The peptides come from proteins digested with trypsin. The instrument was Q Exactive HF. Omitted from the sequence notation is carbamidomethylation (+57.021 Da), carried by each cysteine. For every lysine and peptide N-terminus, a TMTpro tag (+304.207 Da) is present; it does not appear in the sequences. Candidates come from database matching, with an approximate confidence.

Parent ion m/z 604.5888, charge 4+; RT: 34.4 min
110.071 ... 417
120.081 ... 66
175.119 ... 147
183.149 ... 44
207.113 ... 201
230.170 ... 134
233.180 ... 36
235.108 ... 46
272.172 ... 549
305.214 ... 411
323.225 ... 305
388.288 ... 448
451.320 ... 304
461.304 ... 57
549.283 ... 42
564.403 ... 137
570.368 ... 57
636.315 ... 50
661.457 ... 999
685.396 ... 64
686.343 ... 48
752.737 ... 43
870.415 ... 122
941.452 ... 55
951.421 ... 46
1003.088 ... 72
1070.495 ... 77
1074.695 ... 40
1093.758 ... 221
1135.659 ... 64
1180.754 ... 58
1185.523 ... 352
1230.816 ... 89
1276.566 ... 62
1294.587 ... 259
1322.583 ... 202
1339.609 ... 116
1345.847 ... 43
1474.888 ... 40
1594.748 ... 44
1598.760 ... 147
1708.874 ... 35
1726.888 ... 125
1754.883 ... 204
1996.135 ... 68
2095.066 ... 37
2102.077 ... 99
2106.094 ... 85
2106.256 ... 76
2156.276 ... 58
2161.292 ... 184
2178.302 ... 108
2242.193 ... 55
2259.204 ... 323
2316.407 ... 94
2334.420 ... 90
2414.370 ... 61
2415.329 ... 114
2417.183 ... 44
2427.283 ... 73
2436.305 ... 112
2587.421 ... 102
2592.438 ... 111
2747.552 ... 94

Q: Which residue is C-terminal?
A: K = lysine.

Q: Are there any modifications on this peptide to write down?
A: Negative.

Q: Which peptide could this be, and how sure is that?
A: SFESDAEDHKPLK - 99%

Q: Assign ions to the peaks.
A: {"451.320": "y1", "564.403": "y2", "661.457": "y3", "1093.758": "y4", "1230.816": "y5", "1345.847": "y6", "1474.888": "y7", "870.415": "b5", "941.452": "b6", "1070.495": "b7", "1185.523": "b8", "1322.583": "b9", "1754.883": "b10", "1294.587": "a9", "1726.888": "a10", "2415.329": "parent", "685.396": "DHK internal", "110.071": "imm H", "120.081": "imm F", "305.214": "intact tag"}